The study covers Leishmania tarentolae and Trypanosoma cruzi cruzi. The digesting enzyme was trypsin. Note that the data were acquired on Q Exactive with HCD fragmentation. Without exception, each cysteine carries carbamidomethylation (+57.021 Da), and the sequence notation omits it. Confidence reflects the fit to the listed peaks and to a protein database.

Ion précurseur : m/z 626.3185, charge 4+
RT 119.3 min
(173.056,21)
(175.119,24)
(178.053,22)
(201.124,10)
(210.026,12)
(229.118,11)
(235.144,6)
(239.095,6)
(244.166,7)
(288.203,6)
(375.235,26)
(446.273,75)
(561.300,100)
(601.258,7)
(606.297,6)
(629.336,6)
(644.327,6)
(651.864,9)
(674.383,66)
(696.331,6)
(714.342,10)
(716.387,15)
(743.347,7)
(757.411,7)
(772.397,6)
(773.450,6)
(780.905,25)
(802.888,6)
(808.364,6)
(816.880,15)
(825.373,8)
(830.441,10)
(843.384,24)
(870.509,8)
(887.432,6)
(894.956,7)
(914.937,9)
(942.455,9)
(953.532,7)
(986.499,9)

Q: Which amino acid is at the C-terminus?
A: Arginine, R.

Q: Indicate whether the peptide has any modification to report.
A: Yes, it has deamidation on N2.

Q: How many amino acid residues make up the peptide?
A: Number of residues: 22.

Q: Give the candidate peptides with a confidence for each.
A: GN(deam)GNEKLEVEEERFPVLDASLR, highly likely

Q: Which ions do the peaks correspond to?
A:
y1 175.12
y2 288.20
y3 375.24
y4 446.27
y5 561.30
y6 674.38
y7 773.45
y8 870.51
y11^2 651.86
y12^2 716.39
y13^2 780.91
y14^2 830.44
y15^2 894.96
b2 173.06
b6 601.26
b7 714.34
b8 843.38
b9 942.46
b13^2 743.35
b14^2 816.88
b16^2 914.94
y13-17^2 772.40
b7-18 696.33
b8-18 825.37
b14-17^2 808.36
int(SL) 201.12
int(EV) 229.12

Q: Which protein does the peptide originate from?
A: Dehydrogenase-like protein (LtaPh_2510800, A0A640KNF0, Leishmania tarentolae), residues 281 to 302.

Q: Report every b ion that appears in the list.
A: b2, b6, b7, b8, b9, b13, b14 and b16.

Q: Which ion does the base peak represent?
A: m/z 561.300 is due to y5, that is, the last 5 residues (DASLR), charge 1+.

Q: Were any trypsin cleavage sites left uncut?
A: The peptide has 2, after K6 and R13.